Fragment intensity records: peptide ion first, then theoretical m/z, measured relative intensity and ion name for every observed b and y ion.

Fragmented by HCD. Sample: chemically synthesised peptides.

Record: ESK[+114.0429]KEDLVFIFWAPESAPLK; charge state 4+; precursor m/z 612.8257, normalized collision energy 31
741.414, 999 <y7>
371.211, 789 <y7++>
357.250, 180 <y3>
652.348, 180 <b10++>
515.319, 150 <y5>
595.806, 150 <b9++>
725.882, 150 <b11++>
644.361, 130 <y6>
812.451, 130 <y8>
147.113, 60 <y1>
998.531, 60 <y9>
1043.537, 60 <b8>
406.729, 50 <y8++>
1190.605, 50 <b9>
428.287, 40 <y4>
573.303, 40 <y10++>
629.845, 40 <y11++>
703.379, 40 <y12++>
818.922, 40 <b12++>
522.272, 30 <b8++>
854.441, 30 <b13++>
944.468, 30 <b7>
260.197, 20 <y2>
499.769, 20 <y9++>
546.284, 20 <b12+++>
716.357, 20 <b5>
1303.689, 20 <b10>
1450.758, 20 <b11>
602.314, 10 <b14+++>

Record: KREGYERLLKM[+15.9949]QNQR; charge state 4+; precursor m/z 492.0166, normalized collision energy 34
637.372, 999 <b10++>
417.220, 756 <y3>
545.279, 567 <y4>
573.325, 459 <b9++>
303.178, 297 <y2>
460.241, 297 <b7++>
175.119, 243 <y1>
425.251, 162 <b10+++>
467.250, 135 <y7++>
474.262, 135 <b11+++>
516.783, 108 <b8++>
346.661, 81 <y5++>
401.564, 54 <y9+++>
414.246, 54 <b3>
560.954, 54 <y13+++>
692.314, 54 <y5>
763.373, 54 <b6>
382.552, 27 <b9+++>
516.949, 27 <b12+++>
517.940, 27 <y12+++>
523.792, 27 <y8++>
554.963, 27 <b13+++>

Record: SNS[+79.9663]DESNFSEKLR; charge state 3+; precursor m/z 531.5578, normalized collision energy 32
632.373, 999 <y5>
490.762, 609 <y8++>
202.082, 549 <b2>
555.283, 509 <y9++>
175.119, 500 <y1>
779.441, 470 <y6>
612.796, 430 <y10++>
545.341, 360 <y4>
288.203, 340 <y2>
980.516, 310 <y8>
416.298, 300 <y3>
316.690, 260 <y5++>
390.224, 200 <y6++>
893.484, 150 <y7>

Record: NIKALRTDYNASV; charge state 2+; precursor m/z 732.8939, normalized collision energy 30
630.838, 999 <b11++>
595.320, 799 <b10++>
674.354, 729 <b12++>
1109.559, 440 <y10>
205.118, 400 <y2>
912.526, 210 <b8>
1260.670, 210 <b11>
1038.521, 200 <y9>
1189.632, 180 <b10>
427.266, 170 <b4>
1075.589, 160 <b9>
538.298, 140 <b9++>
1237.654, 140 <y11>
456.767, 130 <b8++>
619.330, 130 <y11++>
696.452, 110 <b6>
925.437, 100 <y8>
118.086, 80 <y1>
228.134, 60 <b2>
276.155, 60 <y3>
540.350, 60 <b5>
356.229, 40 <b3>
390.198, 30 <y4>
797.499, 30 <b7>

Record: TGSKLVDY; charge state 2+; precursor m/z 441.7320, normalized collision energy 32
182.081, 999 <y1>
297.108, 420 <y2>
159.076, 370 <b2>
487.287, 320 <b5>
701.383, 250 <b7>
586.356, 190 <b6>
374.203, 140 <b4>
781.409, 140 <y7>
637.356, 90 <y5>

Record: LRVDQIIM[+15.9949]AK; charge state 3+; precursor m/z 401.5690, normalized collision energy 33
484.288, 999 <b4>
612.346, 849 <b5>
478.269, 699 <y4>
147.113, 470 <y1>
365.185, 410 <y3>
270.192, 260 <b2>
218.150, 250 <y2>
591.353, 110 <y5>
369.261, 60 <b3>
725.430, 50 <b6>
242.648, 30 <b4++>
545.308, 20 <y9++>

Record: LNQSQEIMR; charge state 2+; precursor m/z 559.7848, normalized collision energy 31
763.377, 999 <y6>
891.435, 709 <y7>
175.119, 440 <y1>
228.134, 420 <b2>
676.345, 390 <y5>
548.286, 350 <y4>
306.159, 270 <y2>
419.243, 230 <y3>
1005.478, 190 <y8>
356.193, 130 <b3>
503.243, 100 <y8++>
446.221, 90 <y7++>
700.326, 30 <b6>
443.225, 20 <b4>
382.192, 10 <y6++>

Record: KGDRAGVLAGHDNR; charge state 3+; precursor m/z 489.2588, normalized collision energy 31
289.162, 999 <y2>
598.269, 999 <y5>
589.307, 733 <b12++>
271.128, 599 <y4++>
335.157, 533 <y6++>
399.235, 466 <b8++>
299.638, 400 <y5++>
404.189, 400 <y3>
541.248, 333 <y4>
684.379, 333 <b7>
342.693, 266 <b7++>
391.699, 266 <y7++>
434.754, 266 <b9++>
175.119, 200 <y1>
583.313, 200 <y11++>
640.826, 200 <y12++>
797.463, 200 <b8>
531.794, 133 <b11++>
782.390, 133 <y7>
868.500, 133 <b9>
925.521, 133 <b10>
463.264, 67 <b10++>
585.310, 67 <b6>

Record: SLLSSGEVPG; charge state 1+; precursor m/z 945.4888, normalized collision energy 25
773.404, 999 <b8>
674.336, 769 <b7>
173.092, 90 <y2>
314.207, 90 <b3>
401.239, 90 <b4>
545.293, 80 <b6>
201.123, 50 <b2>
272.160, 50 <y3>
488.271, 40 <b5>
870.457, 40 <b9>

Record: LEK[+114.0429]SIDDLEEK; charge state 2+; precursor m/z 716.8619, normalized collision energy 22
595.799, 999 <y9++>
948.452, 749 <y8>
485.272, 410 <b3>
660.320, 410 <y10++>
748.336, 310 <y6>
1190.590, 260 <y9>
861.420, 210 <y7>
572.304, 140 <b4>
147.113, 120 <y1>
685.388, 120 <b5>
1157.568, 120 <b9>
1286.611, 120 <b10>
276.155, 110 <y2>
633.309, 110 <y5>
243.134, 100 <b2>
405.198, 90 <y3>
518.282, 90 <y4>
800.415, 90 <b6>
915.442, 80 <b7>
1028.526, 80 <b8>

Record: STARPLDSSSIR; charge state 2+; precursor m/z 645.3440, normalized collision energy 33
549.299, 999 <y5>
874.463, 919 <y8>
741.389, 899 <b7>
175.119, 450 <y1>
416.225, 330 <b4>
1002.485, 220 <b10>
437.735, 160 <y8++>
189.087, 140 <b2>
1115.569, 140 <b11>
664.326, 80 <y6>
915.453, 70 <b9>
515.786, 50 <y9++>
551.304, 40 <y10++>
777.410, 40 <y7>
828.421, 40 <b8>
288.203, 30 <y2>
375.235, 30 <y3>
626.362, 30 <b6>
371.198, 20 <b7++>
414.714, 20 <b8++>
462.267, 20 <y4>

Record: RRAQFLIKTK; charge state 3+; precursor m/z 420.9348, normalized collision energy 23
507.322, 999 <b8++>
147.113, 260 <y1>
248.160, 180 <y2>
557.846, 150 <b9++>
443.275, 90 <b7++>
386.732, 50 <b6++>
489.340, 30 <y4>
330.190, 20 <b5++>
376.255, 20 <y3>
885.542, 10 <b7>